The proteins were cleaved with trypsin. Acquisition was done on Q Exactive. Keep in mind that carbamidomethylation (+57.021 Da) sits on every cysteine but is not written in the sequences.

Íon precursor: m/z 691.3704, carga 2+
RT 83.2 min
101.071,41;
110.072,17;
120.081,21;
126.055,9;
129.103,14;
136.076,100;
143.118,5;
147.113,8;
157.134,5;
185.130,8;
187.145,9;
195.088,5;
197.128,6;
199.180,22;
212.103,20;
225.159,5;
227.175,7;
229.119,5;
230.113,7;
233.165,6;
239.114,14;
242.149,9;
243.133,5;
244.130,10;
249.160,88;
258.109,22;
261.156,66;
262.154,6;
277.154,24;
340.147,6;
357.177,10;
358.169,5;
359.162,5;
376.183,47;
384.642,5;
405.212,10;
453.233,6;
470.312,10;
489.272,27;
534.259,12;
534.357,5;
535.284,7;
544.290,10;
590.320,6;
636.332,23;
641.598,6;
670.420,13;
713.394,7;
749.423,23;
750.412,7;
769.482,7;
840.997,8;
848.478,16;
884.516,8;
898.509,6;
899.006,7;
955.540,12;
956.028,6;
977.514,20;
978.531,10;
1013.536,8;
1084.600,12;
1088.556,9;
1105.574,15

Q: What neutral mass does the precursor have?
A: The calculation (m/z − 1.00728) × 2 returns 1380.726 Da.

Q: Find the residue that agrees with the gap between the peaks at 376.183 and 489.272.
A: The residue mass of leucine or isoleucine (L/I) is 113.084, which matches the gap of 113.089.

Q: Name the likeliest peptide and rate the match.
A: YLQEVLFLN(deam)NK - 0.95

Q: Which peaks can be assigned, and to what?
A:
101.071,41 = immonium Q;
110.072,17 = ?;
120.081,21 = immonium F;
126.055,9 = ?;
129.103,14 = y1-H2O;
136.076,100 = immonium Y;
143.118,5 = ?;
147.113,8 = y1;
157.134,5 = ?;
185.130,8 = ?;
187.145,9 = ?;
195.088,5 = ?;
197.128,6 = ?;
199.180,22 = ?;
212.103,20 = ?;
225.159,5 = ?;
227.175,7 = ?;
229.119,5 = EV internal;
230.113,7 = QE-CO internal;
233.165,6 = ?;
239.114,14 = ?;
242.149,9 = LQ internal;
243.133,5 = ?;
244.130,10 = y2-NH3;
249.160,88 = a2;
258.109,22 = QE internal;
261.156,66 = y2;
262.154,6 = ?;
277.154,24 = b2;
340.147,6 = ?;
357.177,10 = QEV internal;
358.169,5 = y3-H2O;
359.162,5 = y3-NH3;
376.183,47 = y3;
384.642,5 = ?;
405.212,10 = b3;
453.233,6 = ?;
470.312,10 = ?;
489.272,27 = y4;
534.259,12 = b4;
534.357,5 = ?;
535.284,7 = ?;
544.290,10 = y9-H2O(2+);
590.320,6 = ?;
636.332,23 = y5;
641.598,6 = ?;
670.420,13 = ?;
713.394,7 = ?;
749.423,23 = y6;
750.412,7 = ?;
769.482,7 = ?;
840.997,8 = ?;
848.478,16 = y7;
884.516,8 = ?;
898.509,6 = ?;
899.006,7 = ?;
955.540,12 = ?;
956.028,6 = ?;
977.514,20 = y8;
978.531,10 = ?;
1013.536,8 = ?;
1084.600,12 = ?;
1088.556,9 = y9-NH3;
1105.574,15 = y9